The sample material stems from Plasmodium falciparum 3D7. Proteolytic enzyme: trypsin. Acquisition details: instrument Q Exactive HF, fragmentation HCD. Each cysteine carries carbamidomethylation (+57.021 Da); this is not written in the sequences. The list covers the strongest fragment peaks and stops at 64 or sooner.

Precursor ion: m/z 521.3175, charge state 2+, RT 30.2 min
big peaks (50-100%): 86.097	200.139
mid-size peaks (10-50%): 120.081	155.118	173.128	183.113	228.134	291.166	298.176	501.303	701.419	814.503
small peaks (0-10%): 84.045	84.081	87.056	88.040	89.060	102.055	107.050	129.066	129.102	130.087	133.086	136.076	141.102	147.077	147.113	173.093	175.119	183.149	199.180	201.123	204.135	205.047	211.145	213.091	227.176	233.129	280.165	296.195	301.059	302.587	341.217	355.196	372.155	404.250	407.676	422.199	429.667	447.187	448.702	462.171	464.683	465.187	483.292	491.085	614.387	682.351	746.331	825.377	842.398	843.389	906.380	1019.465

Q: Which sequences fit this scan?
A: NILSLPLSGK
Assignment confidence: 99%

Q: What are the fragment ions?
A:
y1 147.113
y2 204.135
y3 291.166
y4 404.250
y5 501.303
y6 614.387
y7 701.419
y8 814.503
b2 228.134
b3 341.217
y1-H2O 129.102
y1-NH3 130.087
y5-H2O 483.292
a1 87.056
a2 200.139
int. LS-CO 173.128
int. LS-H2O 183.113
int. LP-CO 183.149
int. IL-CO 199.180
int. LS 201.123
int. LP 211.145
int. IL 227.176
int. SLP-H2O 280.165
int. SLP 298.176
int. PLSG 355.196
imm(K-NH3) 84.081
imm(L/I) 86.097

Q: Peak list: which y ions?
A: y1, y2, y3, y4, y5, y6, y7 and y8.